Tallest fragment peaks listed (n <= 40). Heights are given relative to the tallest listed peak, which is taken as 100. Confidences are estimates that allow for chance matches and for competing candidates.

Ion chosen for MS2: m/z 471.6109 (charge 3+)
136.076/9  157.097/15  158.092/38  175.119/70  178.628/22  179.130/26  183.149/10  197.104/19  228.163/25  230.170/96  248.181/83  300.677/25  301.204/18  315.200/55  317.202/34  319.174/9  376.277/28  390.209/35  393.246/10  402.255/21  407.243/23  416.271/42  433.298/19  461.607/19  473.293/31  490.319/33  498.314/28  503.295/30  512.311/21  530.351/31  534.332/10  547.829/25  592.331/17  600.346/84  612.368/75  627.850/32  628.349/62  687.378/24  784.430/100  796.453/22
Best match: (tmt)-SVGRPSPLASGR (very strong)
Modified residues: a TMT 6/10/11-plex tag on the N-terminus
Precursor error: +0.7 ppm
Intensity explained: 62%
Bond coverage: 10 of 11
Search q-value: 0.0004
Neutral mass: 1411.811 Da
Stretches of unproven order: S10-G11
Ions assigned:
136.076/9 [unassigned]  157.097/15 [internal-VG]  158.092/38 [y1-NH3]  175.119/70 [y1]  178.628/22 [unassigned]  179.130/26 [unassigned]  183.149/10 [unassigned]  197.104/19 [unassigned]  228.163/25 [unassigned]  230.170/96 [tag ion]  248.181/83 [unassigned]  300.677/25 [y6++]  301.204/18 [unassigned]  315.200/55 [b4++]  317.202/34 [b1]  319.174/9 [y3]  376.277/28 [unassigned]  390.209/35 [y4]  393.246/10 [unassigned]  402.255/21 [unassigned]  407.243/23 [b6++]  416.271/42 [b2]  433.298/19 [unassigned]  461.607/19 [unassigned]  473.293/31 [b3]  490.319/33 [unassigned]  498.314/28 [unassigned]  503.295/30 [y5]  512.311/21 [b8++]  530.351/31 [unassigned]  534.332/10 [unassigned]  547.829/25 [b9++]  592.331/17 [unassigned]  600.346/84 [y6]  612.368/75 [b4-NH3]  627.850/32 [unassigned]  628.349/62 [unassigned]  687.378/24 [y7]  784.430/100 [y8]  796.453/22 [b6-NH3]

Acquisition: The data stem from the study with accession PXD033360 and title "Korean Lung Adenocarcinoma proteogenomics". The sample originates from Homo sapiens. Sample conditions: material: lung tissue; clinical group: never-smoker lung adenocarcinoma without EGFR or ALK alteration; extract: tryptic peptides, high-pH reversed-phase fraction, global proteome; fraction: 22. Proteins were digested with trypsin. Acquisition details: instrument Q Exactive, fragmentation HCD.